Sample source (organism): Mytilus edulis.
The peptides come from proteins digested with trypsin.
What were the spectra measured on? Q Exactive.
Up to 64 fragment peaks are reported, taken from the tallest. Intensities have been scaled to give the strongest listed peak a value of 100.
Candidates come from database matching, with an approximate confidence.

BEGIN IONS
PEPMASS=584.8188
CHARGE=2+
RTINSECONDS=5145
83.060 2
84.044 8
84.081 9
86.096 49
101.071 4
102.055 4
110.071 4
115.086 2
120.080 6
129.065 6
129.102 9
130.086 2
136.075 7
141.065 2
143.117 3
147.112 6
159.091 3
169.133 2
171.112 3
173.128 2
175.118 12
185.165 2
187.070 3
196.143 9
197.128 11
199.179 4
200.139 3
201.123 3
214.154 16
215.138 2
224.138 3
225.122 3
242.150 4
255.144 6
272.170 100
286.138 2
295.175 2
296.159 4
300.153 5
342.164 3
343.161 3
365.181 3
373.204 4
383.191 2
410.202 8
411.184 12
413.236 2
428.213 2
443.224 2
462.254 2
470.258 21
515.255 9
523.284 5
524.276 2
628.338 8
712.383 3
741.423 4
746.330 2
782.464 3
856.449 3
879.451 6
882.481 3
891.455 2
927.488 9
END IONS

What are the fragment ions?
175.118 (y1 +R); 272.170 (y2 +P); 515.255 (y5 +GAD); 628.338 (y6 +I); 741.423 (y7 +L); 856.449 (y8 +D); 927.488 (y9 +A); 242.150 (b2 +QI); 428.213 (b4 +AD); 255.144 (y2-NH3); 224.138 (b2-H2O); 225.122 (b2-NH3); 295.175 (b3-H2O); 296.159 (b3-NH3); 410.202 (b4-H2O); 411.184 (b4-NH3); 523.284 (b5-H2O); 879.451 (b9-H2O); 101.071 (a1); 214.154 (a2); 129.065 (internal GA); 143.117 (internal IG-CO); 171.112 (internal IG); 187.070 (internal AD); 300.153 (internal IAD); 413.236 (internal IADL); 84.044 (imm(Q-NH3)); 86.096 (imm(L/I))

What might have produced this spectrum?
QIADLIGADPR (99%)

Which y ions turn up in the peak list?
y1, y2, y5, y6, y7, y8 and y9.

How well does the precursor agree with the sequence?
The calculated m/z comes out at 584.8197, for an error of -1.5 ppm.

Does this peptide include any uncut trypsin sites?
No.